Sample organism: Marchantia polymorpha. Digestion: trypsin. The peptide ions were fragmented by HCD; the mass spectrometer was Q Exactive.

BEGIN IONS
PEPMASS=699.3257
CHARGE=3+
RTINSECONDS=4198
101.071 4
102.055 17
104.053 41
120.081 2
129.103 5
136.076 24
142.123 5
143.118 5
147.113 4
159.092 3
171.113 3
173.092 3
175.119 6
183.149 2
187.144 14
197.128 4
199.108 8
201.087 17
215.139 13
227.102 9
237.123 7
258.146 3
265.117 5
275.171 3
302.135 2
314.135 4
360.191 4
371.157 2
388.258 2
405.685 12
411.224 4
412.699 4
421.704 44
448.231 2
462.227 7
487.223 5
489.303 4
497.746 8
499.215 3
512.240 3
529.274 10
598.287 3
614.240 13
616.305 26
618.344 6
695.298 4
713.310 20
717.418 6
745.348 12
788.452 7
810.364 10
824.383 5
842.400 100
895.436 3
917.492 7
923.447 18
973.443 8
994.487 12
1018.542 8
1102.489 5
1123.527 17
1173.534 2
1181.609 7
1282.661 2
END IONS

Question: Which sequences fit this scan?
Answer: VPSADQDPLAEMPESPQER [98%]

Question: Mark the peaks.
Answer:
- 101.071: immonium Q
- 102.055: immonium E
- 104.053: immonium M
- 173.092: int. AE-28
- 175.119: y1
- 197.128: b2
- 199.108: int. PE-28
- 201.087: int. AE
- 227.102: int. PE
- 314.135: int. PES
- 371.157: int. PSAD
- 411.224: int. PLAE
- 412.699: y7-18^2
- 421.704: y7^2
- 487.223: y8^2
- 499.215: int. PSADQ
- 529.274: y4
- 598.287: b6
- 614.240: int. PSADQD
- 616.305: y5
- 695.298: b7-18
- 713.310: b7
- 745.348: y6
- 810.364: b8
- 824.383: y7-18
- 842.400: y7
- 923.447: b9
- 973.443: y8
- 994.487: b10
- 1102.489: y9
- 1123.527: b11
Probably mixed in: ITYTEAVETLQK (2+), giving y1 147.113, b2 215.139, y2 275.171, y3 388.258, y4 489.303, y5 618.344, y6 717.418, y7 788.452, y8 917.492, y9 1018.542, y10 1181.609, y11 1282.661